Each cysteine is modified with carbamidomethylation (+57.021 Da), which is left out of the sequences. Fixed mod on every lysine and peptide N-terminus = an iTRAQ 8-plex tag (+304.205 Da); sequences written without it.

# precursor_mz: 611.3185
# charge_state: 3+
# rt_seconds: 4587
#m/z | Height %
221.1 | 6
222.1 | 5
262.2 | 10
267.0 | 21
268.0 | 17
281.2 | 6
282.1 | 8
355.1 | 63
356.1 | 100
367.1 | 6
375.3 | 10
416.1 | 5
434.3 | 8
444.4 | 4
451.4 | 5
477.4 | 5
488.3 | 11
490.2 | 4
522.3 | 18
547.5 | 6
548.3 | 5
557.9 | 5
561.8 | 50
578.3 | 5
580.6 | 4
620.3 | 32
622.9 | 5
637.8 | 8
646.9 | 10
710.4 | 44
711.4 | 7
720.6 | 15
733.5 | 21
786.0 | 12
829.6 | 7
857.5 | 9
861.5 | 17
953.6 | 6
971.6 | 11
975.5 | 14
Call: EADIQNFTSFISR (0.99)
Modifications: only the fixed ones
Monoisotopic mass: 1830.9419 Da
Intensity explained: 68%
Backbone bonds with an ion: 10 of 12
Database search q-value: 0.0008
Identified fragments: y2 at 262.2, y6^2+ at 356.1, y3 at 375.3, b1 at 434.3, b6^2+ at 488.3, y4 at 522.3, b7^2+ at 561.8, b3 at 620.3, b9-18^2+ at 646.9, y6 at 710.4, y6 isotope at 711.4, b10-18^2+ at 720.6, b4 at 733.5, b11^2+ at 786.0, b12^2+ at 829.6, y7 at 857.5, b5 at 861.5, y8-18 at 953.6, y8 at 971.6, b6 at 975.5

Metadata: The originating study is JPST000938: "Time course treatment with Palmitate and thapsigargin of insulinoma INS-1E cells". Organism(s): Rattus rattus. The sample: material: INS-1E insulinoma cells; strain: INS-1E. Enzyme: trypsin. MS instrument: LTQ Orbitrap Velos | fragmentation: CID. Fragment m/z values are accurate only to about 0.5.